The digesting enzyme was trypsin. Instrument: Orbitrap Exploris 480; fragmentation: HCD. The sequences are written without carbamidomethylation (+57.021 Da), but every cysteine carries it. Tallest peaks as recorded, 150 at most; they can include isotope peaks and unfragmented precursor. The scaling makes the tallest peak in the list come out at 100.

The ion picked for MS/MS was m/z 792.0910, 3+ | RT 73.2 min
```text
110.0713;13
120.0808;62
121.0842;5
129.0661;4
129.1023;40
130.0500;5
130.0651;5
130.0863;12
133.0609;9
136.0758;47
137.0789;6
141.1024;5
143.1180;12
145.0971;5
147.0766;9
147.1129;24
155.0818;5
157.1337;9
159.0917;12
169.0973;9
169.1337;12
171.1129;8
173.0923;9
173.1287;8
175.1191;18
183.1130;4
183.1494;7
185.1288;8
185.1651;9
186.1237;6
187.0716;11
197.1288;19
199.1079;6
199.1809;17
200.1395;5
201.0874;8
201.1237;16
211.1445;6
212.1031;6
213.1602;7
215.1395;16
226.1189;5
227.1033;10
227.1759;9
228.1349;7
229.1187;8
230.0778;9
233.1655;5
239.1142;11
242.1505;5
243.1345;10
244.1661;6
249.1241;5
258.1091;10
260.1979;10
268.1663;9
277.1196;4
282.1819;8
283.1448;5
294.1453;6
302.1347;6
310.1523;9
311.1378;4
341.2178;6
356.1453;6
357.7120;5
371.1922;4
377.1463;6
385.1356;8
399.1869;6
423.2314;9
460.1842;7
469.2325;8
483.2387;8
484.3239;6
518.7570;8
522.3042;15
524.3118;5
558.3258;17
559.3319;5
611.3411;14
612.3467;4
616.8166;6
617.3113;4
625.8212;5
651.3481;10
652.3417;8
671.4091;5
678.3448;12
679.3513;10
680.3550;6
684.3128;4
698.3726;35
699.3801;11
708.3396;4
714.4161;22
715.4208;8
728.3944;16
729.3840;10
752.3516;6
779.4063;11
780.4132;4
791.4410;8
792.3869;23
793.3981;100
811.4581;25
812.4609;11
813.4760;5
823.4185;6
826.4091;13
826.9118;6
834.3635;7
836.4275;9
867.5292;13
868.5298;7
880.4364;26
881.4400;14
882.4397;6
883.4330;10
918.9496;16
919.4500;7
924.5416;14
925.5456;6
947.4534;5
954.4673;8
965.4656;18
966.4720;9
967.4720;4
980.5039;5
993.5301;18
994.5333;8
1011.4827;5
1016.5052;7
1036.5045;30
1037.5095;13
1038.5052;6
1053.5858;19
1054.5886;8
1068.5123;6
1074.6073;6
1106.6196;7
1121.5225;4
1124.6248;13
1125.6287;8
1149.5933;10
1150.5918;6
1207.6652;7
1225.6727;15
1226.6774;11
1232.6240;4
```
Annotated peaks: 147.1129 [y(1) +K], 260.1979 [y(2) +L], 524.3118 [y(4) +TY], 611.3411 [y(5) +S], 698.3726 [y(6) +S], 811.4581 [y(7) +L], 924.5416 [y(8) +L], 1053.5858 [y(9) +E], 1124.6248 [y(10) +A], 1225.6727 [y(11) +T], 239.1142 [b(2) +TH], 310.1523 [b(3) +A], 423.2314 [b(4) +L], 522.3042 [b(5) +V], 651.3481 [b(6) +E], 779.4063 [b(7) +Q], 836.4275 [b(8) +G], 965.4656 [b(9) +E], 483.2387 [b(9)(2+)], 1036.5045 [b(10) +A], 518.7570 [b(10)(2+)], 1149.5933 [b(11) +L], 625.8212 [b(12)(2+) +T], 129.1023 [y(1)-H2O], 130.0863 [y(1)-NH3], 1106.6196 [y(10)-H2O], 1207.6652 [y(11)-H2O], 947.4534 [b(9)-H2O], 1232.6240 [b(12)-H2O], 616.8166 [b(12)-H2O(2+)], 652.3417 [b(13)-H2O(2+)], 258.1091 [int(GEA)], 302.1347 [int(TAE)], 371.1922 [int(GEAL)], 110.0713 [immonium H], 136.0758 [immonium Y], 137.0789 [immonium Y isotope], 612.3467 [y(5) isotope], 699.3801 [y(6) isotope], 780.4132 [b(7) isotope], 812.4609 [y(7) isotope], 925.5456 [y(8) isotope], 966.4720 [b(9) isotope], 967.4720 [b(9) 2nd isotope], 1037.5095 [b(10) isotope], 1038.5052 [b(10) 2nd isotope], 1054.5886 [y(9) isotope], 1125.6287 [y(10) isotope], 1150.5918 [b(11) isotope], 1226.6774 [y(11) isotope]
First choice: THALVEQGEALTAELLSSTYLK, secure, 99%
Mods: none
Error: +3.5 ppm
Explained intensity: 38%
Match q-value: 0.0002
Precursor neutral mass: 2373.251 Da